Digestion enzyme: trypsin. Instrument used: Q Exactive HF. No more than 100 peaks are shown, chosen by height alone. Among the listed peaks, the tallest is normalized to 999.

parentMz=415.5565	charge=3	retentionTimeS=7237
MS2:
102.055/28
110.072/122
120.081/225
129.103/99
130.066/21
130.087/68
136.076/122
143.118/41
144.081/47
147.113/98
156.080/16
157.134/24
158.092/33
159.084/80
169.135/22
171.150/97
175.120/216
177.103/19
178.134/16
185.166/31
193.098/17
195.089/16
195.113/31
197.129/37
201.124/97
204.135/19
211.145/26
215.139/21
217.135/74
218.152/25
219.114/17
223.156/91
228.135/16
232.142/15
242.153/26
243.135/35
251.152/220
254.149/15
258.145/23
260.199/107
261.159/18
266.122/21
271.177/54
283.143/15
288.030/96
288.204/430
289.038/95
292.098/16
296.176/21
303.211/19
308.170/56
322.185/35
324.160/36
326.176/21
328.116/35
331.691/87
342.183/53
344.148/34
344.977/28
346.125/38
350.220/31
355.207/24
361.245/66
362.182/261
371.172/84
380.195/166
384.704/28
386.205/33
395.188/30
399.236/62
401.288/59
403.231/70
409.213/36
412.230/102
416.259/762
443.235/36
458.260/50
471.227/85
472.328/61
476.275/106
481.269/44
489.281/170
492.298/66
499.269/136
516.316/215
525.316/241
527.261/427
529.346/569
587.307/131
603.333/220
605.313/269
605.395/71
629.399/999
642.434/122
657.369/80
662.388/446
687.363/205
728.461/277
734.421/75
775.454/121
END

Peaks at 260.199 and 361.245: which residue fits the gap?
The gap equals 101.046 and corresponds to threonine (T), which has a residue mass of 101.048.

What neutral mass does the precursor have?
1243.648 Da, which is the difference m/z − 1.00728 multiplied by 3.

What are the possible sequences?
HLEFLEDTLK
Chance of being right: 0.99

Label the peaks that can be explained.
m/z 147.113: y1
m/z 260.199: y2
m/z 361.245: y3
m/z 476.275: y4
m/z 605.313: y5
m/z 251.152: b2
m/z 380.195: b3
m/z 527.261: b4
m/z 129.103: y1-H2O
m/z 130.087: y1-NH3
m/z 458.260: y4-H2O
m/z 587.307: y5-H2O
m/z 362.182: b3-H2O
m/z 223.156: a2
m/z 499.269: a4
m/z 328.116: int. EDT-H2O
m/z 346.125: int. EDT
m/z 102.055: Imm-E
m/z 110.072: Imm-H
m/z 120.081: Imm-F

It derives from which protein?
Serine/threonine protein phosphatase, putative (BN1205_054480, A0A0F7USP0, Toxoplasma gondii), residues 373 to 382; it is shared, with other genes numbering 1.

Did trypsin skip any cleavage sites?
Zero.

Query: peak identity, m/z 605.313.
m/z 605.313, ion y5, the last 5 residues (EDTLK), charge 1+.